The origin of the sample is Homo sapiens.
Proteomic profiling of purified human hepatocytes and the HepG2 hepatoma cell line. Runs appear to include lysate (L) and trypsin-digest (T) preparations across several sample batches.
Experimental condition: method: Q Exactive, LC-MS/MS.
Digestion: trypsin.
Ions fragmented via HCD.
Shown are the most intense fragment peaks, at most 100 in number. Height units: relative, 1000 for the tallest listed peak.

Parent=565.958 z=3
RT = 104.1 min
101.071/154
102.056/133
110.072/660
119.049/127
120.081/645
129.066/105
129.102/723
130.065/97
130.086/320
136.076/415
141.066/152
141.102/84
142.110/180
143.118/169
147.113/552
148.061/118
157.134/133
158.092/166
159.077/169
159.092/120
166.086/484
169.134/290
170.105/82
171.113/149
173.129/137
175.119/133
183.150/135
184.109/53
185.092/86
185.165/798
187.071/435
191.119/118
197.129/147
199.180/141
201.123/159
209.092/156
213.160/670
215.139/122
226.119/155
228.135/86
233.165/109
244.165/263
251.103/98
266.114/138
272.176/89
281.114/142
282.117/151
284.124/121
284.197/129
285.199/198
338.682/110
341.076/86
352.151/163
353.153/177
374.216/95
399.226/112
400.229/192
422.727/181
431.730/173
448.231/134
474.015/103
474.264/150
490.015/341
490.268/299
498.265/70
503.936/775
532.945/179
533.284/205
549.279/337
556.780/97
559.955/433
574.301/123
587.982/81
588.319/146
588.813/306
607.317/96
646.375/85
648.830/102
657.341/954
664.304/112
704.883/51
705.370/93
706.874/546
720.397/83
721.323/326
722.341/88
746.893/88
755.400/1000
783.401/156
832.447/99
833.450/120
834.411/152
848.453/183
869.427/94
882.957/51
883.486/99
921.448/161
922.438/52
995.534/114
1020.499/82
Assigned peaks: 175.119 y1 +R | 448.231 y3 +WS | 549.279 y4 +T | 664.304 y5 +D | 721.323 y6 +G | 834.411 y7 +L | 921.448 y8 +S | 588.813 y10++ +RV | 657.341 y11++ +H | 706.874 y12++ +V | 755.400 y13++ +P | 503.936 y13+++ | 532.945 y14+++ +S | 187.071 b2 +(+42.01)-GS | 284.124 b3 +P | 338.682 b6++ +VHR | 431.730 b8++ +VS | 574.301 b11++ +LGD | 158.092 y1-NH3 | 648.830 y11-NH3++ | 746.893 y13-NH3++ | 266.114 b3-H2O | 422.727 b8-H2O++ | 159.077 a2 | 559.955 prec-H2O+++ | 110.072 immonium H | 159.092 immonium W | 533.284 y14+++ M+1
Hits:
  (+42.01)-GSPVHRVSLGDTWSR - 0.99
Matched intensity: 39%; Protein: Peroxisomal acyl-coenzyme A oxidase 2 (ACOX2, Q99424); Protein's organism: Homo sapiens; Neutral mass: 1694.852 Da; Residues whose order the peaks leave open: W13-S14